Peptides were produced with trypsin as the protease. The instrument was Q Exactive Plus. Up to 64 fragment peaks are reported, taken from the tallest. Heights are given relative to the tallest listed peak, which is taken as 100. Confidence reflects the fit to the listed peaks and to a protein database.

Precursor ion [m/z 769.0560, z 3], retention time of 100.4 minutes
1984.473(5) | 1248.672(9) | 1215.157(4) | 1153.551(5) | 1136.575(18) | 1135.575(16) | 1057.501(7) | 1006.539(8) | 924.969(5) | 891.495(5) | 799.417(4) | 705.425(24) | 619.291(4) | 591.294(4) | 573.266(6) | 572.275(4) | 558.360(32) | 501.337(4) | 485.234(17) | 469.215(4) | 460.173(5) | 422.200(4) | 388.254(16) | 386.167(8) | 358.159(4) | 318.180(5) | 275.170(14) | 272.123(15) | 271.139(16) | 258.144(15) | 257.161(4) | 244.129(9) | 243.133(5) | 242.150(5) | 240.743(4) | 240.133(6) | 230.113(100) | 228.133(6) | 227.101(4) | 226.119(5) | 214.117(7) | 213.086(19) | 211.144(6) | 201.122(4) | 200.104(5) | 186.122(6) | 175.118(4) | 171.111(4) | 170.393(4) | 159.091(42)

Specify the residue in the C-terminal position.
Lysine, written K.

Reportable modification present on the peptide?
Nope.

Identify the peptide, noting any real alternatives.
DGVNVSSGNNLLEDWFGLLQK
ID confidence: secure

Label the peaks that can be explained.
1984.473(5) [?] | 1248.672(9) [y10] | 1215.157(4) [?] | 1153.551(5) [b12-NH3] | 1136.575(18) [y9 13C] | 1135.575(16) [y9] | 1057.501(7) [b11] | 1006.539(8) [y8] | 924.969(5) [?] | 891.495(5) [y7] | 799.417(4) [?] | 705.425(24) [y6] | 619.291(4) [?] | 591.294(4) [?] | 573.266(6) [?] | 572.275(4) [b6] | 558.360(32) [y5] | 501.337(4) [y4] | 485.234(17) [b5] | 469.215(4) [?] | 460.173(5) [?] | 422.200(4) [?] | 388.254(16) [y3] | 386.167(8) [b4] | 358.159(4) [int(LED)] | 318.180(5) [int(FGL)] | 275.170(14) [y2] | 272.123(15) [b3] | 271.139(16) [int(GVN)] | 258.144(15) [y2-NH3] | 257.161(4) [y2-H2O] | 244.129(9) [a3] | 243.133(5) [int(LE)] | 242.150(5) [int(LQ)] | 240.743(4) [?] | 240.133(6) [?] | 230.113(100) [?] | 228.133(6) [int(NL)] | 227.101(4) [?] | 226.119(5) [?] | 214.117(7) [int(VN)] | 213.086(19) [?] | 211.144(6) [?] | 201.122(4) [?] | 200.104(5) [?] | 186.122(6) [int(VN-CO)] | 175.118(4) [?] | 171.111(4) [int(GL)] | 170.393(4) [?] | 159.091(42) [imm(W)]

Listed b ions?
b3, b4, b5, b6 and b11.

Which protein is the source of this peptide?
SET domain-containing protein (PHATRDRAFT_45722, B7FZJ6), residues 329 to 349; number of other genes with the same peptide: 1.